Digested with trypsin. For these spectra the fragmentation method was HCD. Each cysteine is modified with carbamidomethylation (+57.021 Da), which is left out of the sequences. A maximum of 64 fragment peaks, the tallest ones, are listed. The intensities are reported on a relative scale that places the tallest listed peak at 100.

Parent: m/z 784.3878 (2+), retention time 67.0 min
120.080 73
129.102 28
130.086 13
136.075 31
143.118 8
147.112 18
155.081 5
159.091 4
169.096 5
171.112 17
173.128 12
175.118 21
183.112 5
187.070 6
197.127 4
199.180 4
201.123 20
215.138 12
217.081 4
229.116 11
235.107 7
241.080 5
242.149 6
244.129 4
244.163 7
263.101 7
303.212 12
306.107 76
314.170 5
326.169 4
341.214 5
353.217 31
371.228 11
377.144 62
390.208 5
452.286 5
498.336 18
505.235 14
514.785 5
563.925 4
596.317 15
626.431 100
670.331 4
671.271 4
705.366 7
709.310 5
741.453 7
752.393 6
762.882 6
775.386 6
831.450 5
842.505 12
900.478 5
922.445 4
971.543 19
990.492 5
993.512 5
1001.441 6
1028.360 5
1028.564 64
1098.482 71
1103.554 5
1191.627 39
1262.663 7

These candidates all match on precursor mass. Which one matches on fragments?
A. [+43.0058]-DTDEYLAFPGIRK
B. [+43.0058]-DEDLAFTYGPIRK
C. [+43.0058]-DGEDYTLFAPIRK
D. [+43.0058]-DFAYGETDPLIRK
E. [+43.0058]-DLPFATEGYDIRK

Choose D, [+43.0058]-DFAYGETDPLIRK. How many b and y ions match? 3 for A, 3 for B, 3 for C, 15 for D and 3 for E.

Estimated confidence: confident
Assigned peaks: immonium F 120.08, y1-H2O 129.10, y1-NH3 130.09, immonium Y 136.08, y1 147.11, GE internal 187.07, TD internal 217.08, AY internal 235.11, y2 303.21, b2 306.11, DPL internal 326.17, y6++ 371.23, b3 377.14, y9++ 514.79, y10++ 596.32, y5 626.43, y12++ 705.37, y6 741.45, p-H2O++ 775.39, y7 842.51, y8 971.54, y9 1028.56, y10 1191.63, y11 1262.66